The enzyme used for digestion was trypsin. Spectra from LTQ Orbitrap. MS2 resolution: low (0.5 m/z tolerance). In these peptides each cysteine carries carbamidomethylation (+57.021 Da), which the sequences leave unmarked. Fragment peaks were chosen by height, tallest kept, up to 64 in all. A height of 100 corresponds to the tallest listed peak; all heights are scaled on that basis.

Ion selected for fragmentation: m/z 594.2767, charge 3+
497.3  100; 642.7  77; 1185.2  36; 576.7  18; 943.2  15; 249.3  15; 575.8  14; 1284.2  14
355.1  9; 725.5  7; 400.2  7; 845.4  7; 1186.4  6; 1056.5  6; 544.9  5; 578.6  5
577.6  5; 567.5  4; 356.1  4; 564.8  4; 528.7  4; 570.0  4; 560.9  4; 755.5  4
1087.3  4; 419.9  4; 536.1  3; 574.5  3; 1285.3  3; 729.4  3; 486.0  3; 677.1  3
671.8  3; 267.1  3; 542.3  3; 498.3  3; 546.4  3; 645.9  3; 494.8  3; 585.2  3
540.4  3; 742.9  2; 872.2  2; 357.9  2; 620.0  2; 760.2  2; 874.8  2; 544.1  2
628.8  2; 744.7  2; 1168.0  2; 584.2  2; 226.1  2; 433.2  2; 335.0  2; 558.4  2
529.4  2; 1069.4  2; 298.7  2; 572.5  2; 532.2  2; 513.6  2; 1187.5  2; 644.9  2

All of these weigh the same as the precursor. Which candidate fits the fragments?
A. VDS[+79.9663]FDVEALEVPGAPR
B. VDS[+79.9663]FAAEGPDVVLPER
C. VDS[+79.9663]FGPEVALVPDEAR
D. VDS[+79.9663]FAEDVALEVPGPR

Selected: A, VDS[+79.9663]FDVEALEVPGAPR. For the b and y ions, the match counts are 13 for A, 3 for B, 2 for C and 4 for D.

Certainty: 99%
Ions assigned: {"400.2": "y4", "497.3": "y5", "249.3": "y5²⁺", "725.5": "y7", "419.9": "y8²⁺", "872.2": "b7", "943.2": "b8", "1056.5": "b9", "1185.2": "b10", "1284.2": "b11", "642.7": "b11²⁺", "845.4": "b8-H3PO4", "498.3": "y5+i", "1285.3": "b11+i"}